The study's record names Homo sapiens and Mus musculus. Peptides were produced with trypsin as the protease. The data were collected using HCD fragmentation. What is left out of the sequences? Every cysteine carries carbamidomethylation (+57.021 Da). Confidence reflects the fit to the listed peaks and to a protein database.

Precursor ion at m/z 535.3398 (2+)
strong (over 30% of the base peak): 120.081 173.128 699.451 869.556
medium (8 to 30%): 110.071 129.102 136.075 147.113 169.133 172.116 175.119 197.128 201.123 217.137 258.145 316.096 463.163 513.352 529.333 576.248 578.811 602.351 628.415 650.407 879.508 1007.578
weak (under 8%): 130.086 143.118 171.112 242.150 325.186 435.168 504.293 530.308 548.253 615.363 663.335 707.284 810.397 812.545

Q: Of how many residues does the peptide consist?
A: It contains 10 residues.

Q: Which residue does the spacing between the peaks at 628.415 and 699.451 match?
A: Peak-to-peak difference 71.036; matches alanine (A), residue mass 71.037.

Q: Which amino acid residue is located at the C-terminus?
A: R (arginine).

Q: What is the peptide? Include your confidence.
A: TVGLAVLQLR
Reliability: 0.99
Other possibilities: nothing close

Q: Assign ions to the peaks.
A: 869.56 = y(8); 173.13 = a(2); 699.45 = y(6); 201.12 = b(2); 628.42 = y(5); 258.15 = b(3); 175.12 = y(1); 143.12 = internal GL-CO; 171.11 = internal GL; 242.15 = internal LQ